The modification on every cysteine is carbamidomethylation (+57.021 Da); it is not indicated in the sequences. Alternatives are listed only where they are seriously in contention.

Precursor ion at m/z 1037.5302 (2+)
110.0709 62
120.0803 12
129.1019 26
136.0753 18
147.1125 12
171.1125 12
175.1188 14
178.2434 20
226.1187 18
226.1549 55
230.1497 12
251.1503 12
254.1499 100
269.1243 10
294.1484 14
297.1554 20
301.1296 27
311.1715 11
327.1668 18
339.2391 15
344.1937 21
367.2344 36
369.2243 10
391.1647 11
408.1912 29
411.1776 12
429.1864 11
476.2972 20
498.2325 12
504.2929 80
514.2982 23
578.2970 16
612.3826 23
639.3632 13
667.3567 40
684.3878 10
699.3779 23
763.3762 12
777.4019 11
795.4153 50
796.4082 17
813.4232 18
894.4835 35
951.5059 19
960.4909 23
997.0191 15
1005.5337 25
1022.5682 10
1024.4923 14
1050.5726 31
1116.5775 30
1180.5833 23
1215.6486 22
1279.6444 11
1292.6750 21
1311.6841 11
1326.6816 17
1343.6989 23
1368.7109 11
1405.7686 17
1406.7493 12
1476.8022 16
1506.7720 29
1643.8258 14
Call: [Delta:H(2)C(2)]-NLLHYQVGVFNGQGINM[Oxidation]K (90%)
Modifications: an acetaldehyde adduct on the N-terminus and oxidation on M17; Monoisotopic mass: 2073.0466 Da; Precursor error: -0.4 ppm; Explained intensity: 79%; Bond coverage: 15 of 17; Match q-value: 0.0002; Residues the ladder does not order: N1-L2, F10-N11
Explained peaks:
110.0709 62 immonium H
120.0803 12 immonium F
129.1019 26 y1-H2O
136.0753 18 immonium Y
147.1125 12 y1
171.1125 12 GI internal
175.1188 14 n/a
178.2434 20 n/a
226.1187 18 n/a
226.1549 55 a2
230.1497 12 y2-CH4SO
251.1503 12 LH internal
254.1499 100 b2
269.1243 10 n/a
294.1484 14 y2
297.1554 20 n/a
301.1296 27 HY internal
311.1715 11 n/a
327.1668 18 n/a
339.2391 15 a3
344.1937 21 y3-CH4SO
367.2344 36 b3
369.2243 10 n/a
391.1647 11 y3-NH3
408.1912 29 y3
411.1776 12 n/a
429.1864 11 HYQ internal
476.2972 20 a4
498.2325 12 n/a
504.2929 80 b4
514.2982 23 y5-CH4SO
578.2970 16 y5
612.3826 23 n/a
639.3632 13 a5
667.3567 40 b5
684.3878 10 n/a
699.3779 23 y7-CH4SO
763.3762 12 y7
777.4019 11 b14++
795.4153 50 b6
796.4082 17 n/a
813.4232 18 y8-CH4SO
894.4835 35 b7
951.5059 19 b8
960.4909 23 y9-CH4SO
997.0191 15 n/a
1005.5337 25 prec-CH4SO++
1022.5682 10 n/a
1024.4923 14 y9
1050.5726 31 b9
1116.5775 30 y11-CH4SO
1180.5833 23 y11
1215.6486 22 y12-CH4SO
1279.6444 11 y12
1292.6750 21 n/a
1311.6841 11 b11
1326.6816 17 n/a
1343.6989 23 y13-CH4SO
1368.7109 11 b12
1405.7686 17 n/a
1406.7493 12 n/a
1476.8022 16 n/a
1506.7720 29 y14-CH4SO
1643.8258 14 y15-CH4SO

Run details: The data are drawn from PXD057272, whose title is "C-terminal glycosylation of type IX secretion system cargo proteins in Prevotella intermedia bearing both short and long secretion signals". The sample was prepared from Prevotella intermedia ATCC 25611 = DSM 20706. Enzymatic digestion was performed using trypsin. Tandem mass spectra were obtained on Orbitrap Fusion Lumos.